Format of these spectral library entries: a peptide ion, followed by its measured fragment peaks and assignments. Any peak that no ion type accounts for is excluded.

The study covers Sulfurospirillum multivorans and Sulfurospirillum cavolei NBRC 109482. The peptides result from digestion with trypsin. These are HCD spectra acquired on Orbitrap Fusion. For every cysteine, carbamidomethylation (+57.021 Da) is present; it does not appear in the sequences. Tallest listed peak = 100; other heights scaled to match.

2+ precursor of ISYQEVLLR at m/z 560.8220
- 1007.553 (100) [y8],
- 136.076 (86) [Y immonium],
- 629.399 (80) [y5],
- 920.521 (73) [y7],
- 757.458 (71) [y6],
- 500.356 (31) [y4],
- 173.129 (28) [a2],
- 201.124 (26) [b2],
- 175.119 (23) [y1],
- 740.431 (20) [y6-NH3],
- 401.287 (19) [y3],
- 292.129 (18) [internal YQ],
- 223.108 (15) [internal SY-CO],
- 288.203 (12) [y2],
- 370.227 (11) [y6-H2O²⁺],
- 989.544 (10) [y8-H2O],
- 346.176 (9) [b3-H2O],
- 990.529 (7) [y8-NH3],
- 460.764 (7) [y7²⁺],
- 199.181 (7) [internal LL-CO],
- 251.103 (6) [internal SY],
- 452.251 (6) [y7-NH3²⁺],
- 421.172 (4) [internal YQE],
- 379.162 (4) [internal SYQ],
- 258.109 (4) [internal QE],
- 183.113 (4) [b2-H2O],
- 379.232 (4) [y6²⁺],
- 739.448 (4) [y6-H2O],
- 508.205 (4) [internal SYQE],
- 611.388 (3) [y5-H2O],
- 227.176 (2) [internal LL],
- 271.176 (2) [y2-NH3],
- 903.495 (2) [y7-NH3],
- 492.246 (2) [b4],
- 384.261 (2) [y3-NH3],
- 357.177 (2) [internal QEV],
- 520.241 (2) [internal YQEV],
- 720.358 (2) [b6]
Confidence: 99%

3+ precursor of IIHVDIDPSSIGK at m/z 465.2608
- 578.330 (100) [b5],
- 588.336 (99) [y6],
- 294.671 (58) [y6²⁺],
- 364.234 (53) [b3],
- 491.283 (52) [y5],
- 204.134 (42) [y2],
- 352.162 (36) [internal HVD],
- 404.250 (29) [y4],
- 806.442 (24) [b7],
- 691.415 (23) [b6],
- 129.102 (18) [y1-H2O],
- 237.135 (17) [internal HV],
- 317.218 (17) [y3],
- 289.668 (16) [b5²⁺],
- 254.114 (14) [internal PSS-H2O],
- 463.303 (14) [b4],
- 272.124 (14) [internal PSS],
- 570.325 (13) [y6-H2O],
- 251.150 (13) [internal IH],
- 147.113 (12) [y1],
- 199.181 (11) [a2],
- 185.092 (11) [internal PS],
- 201.123 (10) [internal SI],
- 229.118 (10) [internal DI],
- 186.124 (9) [y2-H2O],
- 209.140 (9) [internal HV-CO],
- 663.420 (7) [a6],
- 130.086 (7) [y1-NH3],
- 385.208 (6) [internal PSSI],
- 350.219 (6) [internal IHV],
- 703.365 (6) [y7],
- 173.128 (6) [internal SI-CO],
- 403.724 (6) [b7²⁺],
- 473.272 (6) [y5-H2O],
- 187.108 (5) [y2-NH3],
- 110.071 (5) [H immonium],
- 550.335 (4) [a5],
- 346.223 (4) [b3-H2O],
- 435.308 (4) [a4],
- 167.082 (3) [internal PS-H2O],
- 386.240 (3) [y4-H2O],
- 215.103 (3) [internal VD],
- 560.320 (3) [b5-H2O],
- 344.145 (3) [internal DID],
- 213.087 (3) [internal DP],
- 442.230 (3) [internal PSSIG],
- 227.175 (2) [b2],
- 285.666 (2) [y6-H2O²⁺],
- 328.187 (2) [internal VDI],
- 685.352 (2) [y7-H2O],
- 443.214 (2) [internal VDID]
Confidence: 99%

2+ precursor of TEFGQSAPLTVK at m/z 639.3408
- 231.098 (100) [b2],
- 203.103 (84) [a2],
- 900.516 (77) [y9],
- 557.366 (74) [y5],
- 715.436 (66) [y7],
- 1047.584 (62) [y10],
- 120.081 (46) [F immonium],
- 129.102 (41) [y1-H2O],
- 147.113 (30) [y1],
- 628.404 (27) [y6],
- 201.123 (21) [internal TV],
- 580.309 (17) [y11-NH3²⁺],
- 843.495 (15) [y8],
- 130.086 (15) [y1-NH3],
- 333.156 (15) [internal FGQ],
- 347.229 (14) [y3],
- 173.128 (13) [internal TV-CO],
- 413.245 (11) [y8-H2O²⁺],
- 246.181 (10) [y2],
- 826.467 (9) [y8-NH3],
- 205.097 (9) [internal FG],
- 216.098 (9) [internal QS],
- 883.490 (9) [y9-NH3],
- 378.166 (9) [b3],
- 312.192 (7) [internal PLT],
- 197.128 (7) [internal LT-H2O],
- 186.087 (6) [internal GQ],
- 159.076 (6) [internal SA],
- 183.113 (5) [internal TV-H2O],
- 215.139 (5) [internal LT],
- 294.181 (5) [internal PLT-H2O],
- 539.355 (5) [y5-H2O],
- 213.087 (4) [b2-H2O],
- 411.260 (4) [internal PLTV]
Confidence: 99%

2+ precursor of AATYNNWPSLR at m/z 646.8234
- 472.288 (100) [y4],
- 886.455 (60) [y7],
- 658.368 (34) [y5],
- 772.412 (32) [y6],
- 1049.518 (26) [y8],
- 237.124 (20) [internal TY-CO],
- 136.076 (18) [Y immonium],
- 244.129 (18) [b3],
- 143.082 (13) [b2],
- 175.119 (13) [y1],
- 1150.566 (12) [y9],
- 226.119 (12) [b3-H2O],
- 375.235 (9) [y3],
- 869.428 (9) [y7-NH3],
- 455.262 (6) [y4-NH3],
- 265.118 (6) [internal TY],
- 278.114 (5) [internal YN],
- 1032.492 (4) [y8-NH3],
- 389.182 (4) [b4-H2O],
- 567.273 (4) [y9-NH3²⁺],
- 641.341 (4) [y5-NH3],
- 755.385 (3) [y6-NH3],
- 618.252 (3) [b6-NH3],
- 566.781 (3) [y9-H2O²⁺],
- 392.157 (3) [internal YNN],
- 173.092 (3) [internal AT],
- 229.093 (3) [internal NN],
- 379.161 (3) [internal TYN],
- 288.203 (3) [y2],
- 804.332 (3) [b7-NH3],
- 361.151 (2) [internal TYN-H2O],
- 247.108 (2) [internal TY-H2O],
- 454.278 (2) [y4-H2O],
- 493.205 (2) [internal TYNN],
- 1133.540 (2) [y9-NH3],
- 159.092 (2) [W immonium],
- 516.749 (2) [y8-NH3²⁺],
- 638.313 (2) [prec-NH3²⁺],
- 821.360 (2) [b7],
- 415.173 (2) [internal NNW],
- 635.281 (2) [b6],
- 602.300 (2) [y10-H2O²⁺],
- 503.226 (2) [b5-H2O],
- 521.237 (1) [b5],
- 803.349 (1) [b7-H2O],
- 617.269 (1) [b6-H2O],
- 637.818 (1) [prec-H2O²⁺],
- 504.210 (1) [b5-NH3],
- 525.263 (1) [y8²⁺],
- 450.199 (1) [internal ATYN]
Confidence: 99%